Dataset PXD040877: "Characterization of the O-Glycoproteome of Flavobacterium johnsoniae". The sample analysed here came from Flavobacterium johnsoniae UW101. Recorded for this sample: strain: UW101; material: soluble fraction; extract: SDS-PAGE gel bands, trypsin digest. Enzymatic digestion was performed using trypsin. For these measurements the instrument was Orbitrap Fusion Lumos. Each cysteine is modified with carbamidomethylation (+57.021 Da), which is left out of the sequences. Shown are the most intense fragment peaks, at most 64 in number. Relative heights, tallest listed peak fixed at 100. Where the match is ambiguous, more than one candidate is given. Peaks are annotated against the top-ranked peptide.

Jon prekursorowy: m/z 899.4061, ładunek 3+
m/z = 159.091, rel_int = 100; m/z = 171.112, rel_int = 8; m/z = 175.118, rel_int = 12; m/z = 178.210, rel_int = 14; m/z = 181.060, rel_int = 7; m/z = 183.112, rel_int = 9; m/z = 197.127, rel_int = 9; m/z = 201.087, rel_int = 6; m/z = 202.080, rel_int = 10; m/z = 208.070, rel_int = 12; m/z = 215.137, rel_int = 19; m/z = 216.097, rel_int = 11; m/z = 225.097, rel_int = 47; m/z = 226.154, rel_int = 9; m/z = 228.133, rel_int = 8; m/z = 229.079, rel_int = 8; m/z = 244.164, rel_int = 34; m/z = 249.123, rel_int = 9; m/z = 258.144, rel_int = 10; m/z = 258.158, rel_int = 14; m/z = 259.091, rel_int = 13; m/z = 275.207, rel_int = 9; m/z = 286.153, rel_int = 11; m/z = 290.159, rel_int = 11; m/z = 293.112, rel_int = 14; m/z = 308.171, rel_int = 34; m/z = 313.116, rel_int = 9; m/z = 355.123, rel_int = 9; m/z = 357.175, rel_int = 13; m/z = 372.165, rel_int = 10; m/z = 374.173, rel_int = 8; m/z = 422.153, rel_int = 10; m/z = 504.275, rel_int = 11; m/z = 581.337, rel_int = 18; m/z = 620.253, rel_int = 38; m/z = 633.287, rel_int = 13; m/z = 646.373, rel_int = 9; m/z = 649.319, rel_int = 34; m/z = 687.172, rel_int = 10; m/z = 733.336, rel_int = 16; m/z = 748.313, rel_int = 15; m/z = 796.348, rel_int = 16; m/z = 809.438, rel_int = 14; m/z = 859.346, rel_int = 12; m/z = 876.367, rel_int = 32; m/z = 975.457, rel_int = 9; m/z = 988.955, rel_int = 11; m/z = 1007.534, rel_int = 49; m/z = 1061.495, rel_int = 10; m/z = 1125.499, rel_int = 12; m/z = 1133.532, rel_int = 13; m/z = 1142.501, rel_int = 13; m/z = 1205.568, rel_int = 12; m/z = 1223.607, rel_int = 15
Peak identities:
a2	201.09
b2	229.08
y2	275.21
b3	357.18
int. YEE	422.15
y8^2	504.28
int. PTYEE	620.25
b5	633.29
y5	646.37
int. PTYEEI	733.34
b6	748.31
y6	809.44
b7-NH3	859.35
b7	876.37
y8	1007.53
y10	1223.61
Ranked matches:
  [+26.0157]-SDKFEDQYEGTFSEPTYEEIKK (low, 40%)